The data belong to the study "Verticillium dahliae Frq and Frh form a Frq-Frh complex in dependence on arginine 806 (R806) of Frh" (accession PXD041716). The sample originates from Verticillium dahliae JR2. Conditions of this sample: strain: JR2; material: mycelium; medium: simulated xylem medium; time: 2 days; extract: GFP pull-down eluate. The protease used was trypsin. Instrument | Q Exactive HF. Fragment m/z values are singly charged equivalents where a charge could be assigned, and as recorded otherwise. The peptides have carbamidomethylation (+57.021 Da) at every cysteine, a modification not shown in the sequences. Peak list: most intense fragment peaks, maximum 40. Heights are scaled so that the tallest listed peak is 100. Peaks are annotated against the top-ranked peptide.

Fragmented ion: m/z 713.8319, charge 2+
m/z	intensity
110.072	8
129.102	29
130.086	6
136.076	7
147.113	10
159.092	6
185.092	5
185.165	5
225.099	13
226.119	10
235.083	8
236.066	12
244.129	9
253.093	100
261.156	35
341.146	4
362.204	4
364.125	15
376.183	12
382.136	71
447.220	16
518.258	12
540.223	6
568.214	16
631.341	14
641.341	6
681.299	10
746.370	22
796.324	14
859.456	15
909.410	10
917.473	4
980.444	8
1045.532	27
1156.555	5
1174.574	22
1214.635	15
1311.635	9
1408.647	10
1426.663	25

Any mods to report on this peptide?
No, there is none to report.

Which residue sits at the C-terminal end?
Lysine, written K.

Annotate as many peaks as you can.
147.11 y(1)+ +K
261.16 y(2)+ +N
376.18 y(3)+ +D
447.22 y(4)+ +A
518.26 y(5)+ +A
631.34 y(6)+ +L
746.37 y(7)+ +D
859.46 y(8)+ +I
1045.53 y(9)+ +W
1174.57 y(10)+ +E
1311.64 y(11)+ +H
253.09 b(2)+ +DH
382.14 b(3)+ +E
568.21 b(4)+ +W
681.30 b(5)+ +I
796.32 b(6)+ +D
909.41 b(7)+ +L
980.44 b(8)+ +A
129.10 y(1)-H2O+
130.09 y(1)-NH3+
244.13 y(2)-NH3+
1156.56 y(10)-H2O+
235.08 b(2)-H2O+
364.13 b(3)-H2O+
225.10 a(2)+
540.22 a(4)+
1426.66 p+
110.07 imm(H)
159.09 imm(W)

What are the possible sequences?
DHEWIDLAADNK
Probability: 99%
Runners-up: none

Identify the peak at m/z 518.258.
m/z 518.258 represents y(5)+, namely the last 5 residues (AADNK), charge 1+.

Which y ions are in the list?
y1, y2, y3, y4, y5, y6, y7, y8, y9, y10 and y11.